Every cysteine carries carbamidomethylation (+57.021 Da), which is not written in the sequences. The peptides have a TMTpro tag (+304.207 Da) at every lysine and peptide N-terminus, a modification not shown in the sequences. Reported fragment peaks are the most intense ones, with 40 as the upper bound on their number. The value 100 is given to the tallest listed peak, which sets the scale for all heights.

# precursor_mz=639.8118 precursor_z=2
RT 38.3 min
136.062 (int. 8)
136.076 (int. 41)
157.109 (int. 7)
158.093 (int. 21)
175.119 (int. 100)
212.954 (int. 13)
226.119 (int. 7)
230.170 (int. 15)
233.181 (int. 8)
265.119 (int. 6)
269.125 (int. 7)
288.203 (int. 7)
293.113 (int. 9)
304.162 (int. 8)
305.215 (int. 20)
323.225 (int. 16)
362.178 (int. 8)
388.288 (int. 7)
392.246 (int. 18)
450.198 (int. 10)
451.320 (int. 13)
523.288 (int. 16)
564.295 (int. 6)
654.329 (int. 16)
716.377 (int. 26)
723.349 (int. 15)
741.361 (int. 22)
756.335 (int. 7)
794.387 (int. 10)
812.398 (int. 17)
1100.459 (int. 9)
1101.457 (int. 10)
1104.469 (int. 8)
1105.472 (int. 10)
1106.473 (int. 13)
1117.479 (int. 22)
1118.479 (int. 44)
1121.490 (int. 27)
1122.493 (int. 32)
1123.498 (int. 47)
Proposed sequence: SMMSAYER
Chance of being right: 99%
Calculated monoisotopic mass: 1277.6069 Da
Bonds covered: 7 of 7
Source protein: Protein SON (Son, Q9QX47)
Measured neutral mass: 1277.609 Da
Identified fragments: [(175.12, "y1"), (304.16, "y2"), (756.34, "y6"), (392.25, "b1"), (523.29, "b2"), (654.33, "b3"), (741.36, "b4"), (812.40, "b5"), (157.11, "y1-H2O"), (158.09, "y1-NH3"), (450.20, "y3-NH3"), (723.35, "b4-H2O"), (794.39, "b5-H2O"), (265.12, "YE-CO internal"), (293.11, "YE internal"), (136.08, "immonium Y"), (305.22, "cleaved tag")]

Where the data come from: The sample derives from Mus musculus. Experimental condition: run type: fraction series; material: leukemia cells from xenograft; health: CRLF2-rearranged Ph-like B-cell acute lymphoblastic leukemia; treatment: ruxolitinib in vivo; extract: TiO2 phosphopeptide enrichment; mixed channels: ruxolitinib 0, 3, 7, 28, 56 days in two xenograft models; fraction: 13. The sample was digested using trypsin. These are HCD spectra acquired on Q Exactive HF.